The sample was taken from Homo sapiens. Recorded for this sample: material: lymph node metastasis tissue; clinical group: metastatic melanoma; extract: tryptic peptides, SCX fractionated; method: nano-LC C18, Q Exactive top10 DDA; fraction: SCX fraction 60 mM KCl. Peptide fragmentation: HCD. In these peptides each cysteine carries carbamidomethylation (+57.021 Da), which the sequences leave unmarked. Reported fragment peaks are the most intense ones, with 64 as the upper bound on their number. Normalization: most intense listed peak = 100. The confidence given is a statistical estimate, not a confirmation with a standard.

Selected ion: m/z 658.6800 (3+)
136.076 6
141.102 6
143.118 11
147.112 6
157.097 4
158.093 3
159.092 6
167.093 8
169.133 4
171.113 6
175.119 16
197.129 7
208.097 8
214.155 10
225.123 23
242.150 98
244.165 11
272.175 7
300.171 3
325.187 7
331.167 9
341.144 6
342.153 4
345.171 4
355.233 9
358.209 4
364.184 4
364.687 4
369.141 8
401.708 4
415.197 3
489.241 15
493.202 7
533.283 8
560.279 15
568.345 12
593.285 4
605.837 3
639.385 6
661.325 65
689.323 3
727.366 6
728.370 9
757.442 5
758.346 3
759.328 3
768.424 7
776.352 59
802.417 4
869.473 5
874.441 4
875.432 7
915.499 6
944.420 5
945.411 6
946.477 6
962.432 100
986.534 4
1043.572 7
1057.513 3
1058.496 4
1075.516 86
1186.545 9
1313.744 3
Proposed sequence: (carb)-LGIPFSLQLWDTAGQER, probability 90%
Theoretical neutral mass: 1973.0007 Da
Matched intensity: 71%
Protein match: Ras-related protein Rab-34 (RAB34, Q9BZG1)
Organism: Homo sapiens
Precursor neutral mass: 1973.018 Da
Peak identities:
ion	m/z
y8	962.432
int LQ	242.150
y9	1075.516
y6	661.325
y7	776.352
y1	175.119
y4	489.241
y5	560.279
int GI-CO	143.118
int LQ-CO	214.155
y6^2	331.167
int LQL	355.233
y10-NH3	1186.545
int LW-CO	272.175
int GI	171.113
W immonium	159.092
y8-NH3	945.411
y8-H2O	944.420
y9-NH3	1058.496
int IPF	358.209
b1	157.097
y10-H2O^2	593.285
y3-NH3	415.197
int LW	300.171
y7-NH3	759.328
y9-H2O	1057.513
y7-H2O	758.346
y1-NH3	158.093